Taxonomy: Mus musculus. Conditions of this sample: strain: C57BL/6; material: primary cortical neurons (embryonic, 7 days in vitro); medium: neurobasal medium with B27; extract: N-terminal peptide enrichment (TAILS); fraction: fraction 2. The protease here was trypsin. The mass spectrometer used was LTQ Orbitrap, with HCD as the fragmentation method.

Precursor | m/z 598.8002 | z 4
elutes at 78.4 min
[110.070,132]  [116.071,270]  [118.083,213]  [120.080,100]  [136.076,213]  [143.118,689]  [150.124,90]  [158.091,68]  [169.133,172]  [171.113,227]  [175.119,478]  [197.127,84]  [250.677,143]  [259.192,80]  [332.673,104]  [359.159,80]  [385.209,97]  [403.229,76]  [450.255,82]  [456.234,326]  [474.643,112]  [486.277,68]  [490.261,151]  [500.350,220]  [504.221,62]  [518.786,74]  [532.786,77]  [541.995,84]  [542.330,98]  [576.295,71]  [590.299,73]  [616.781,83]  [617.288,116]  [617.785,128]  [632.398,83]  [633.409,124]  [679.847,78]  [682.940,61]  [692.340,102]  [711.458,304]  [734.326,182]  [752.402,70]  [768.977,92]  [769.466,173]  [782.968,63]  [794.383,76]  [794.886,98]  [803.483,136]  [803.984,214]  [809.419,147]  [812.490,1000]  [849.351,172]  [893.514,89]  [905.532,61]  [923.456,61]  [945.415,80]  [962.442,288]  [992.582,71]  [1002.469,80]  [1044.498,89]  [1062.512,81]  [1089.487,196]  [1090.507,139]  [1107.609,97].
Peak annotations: 175.119 [y1 +R], 403.229 [y3 +LD], 490.261 [y4 +S], 1044.498 [y8], 679.847 [y11(2+) +SAK[Dimethyl]], 794.383 [y13(2+) +ND], 116.071 [b1 +[Dimethyl]-S], 692.340 [b5], 158.091 [y1-NH3], 136.076 [immonium Y], 794.886 [y13(2+) isotope]
Rank 1: [Dimethyl]-SREYQLNDSAK[Dimethyl]YYLDSLDR [0.40]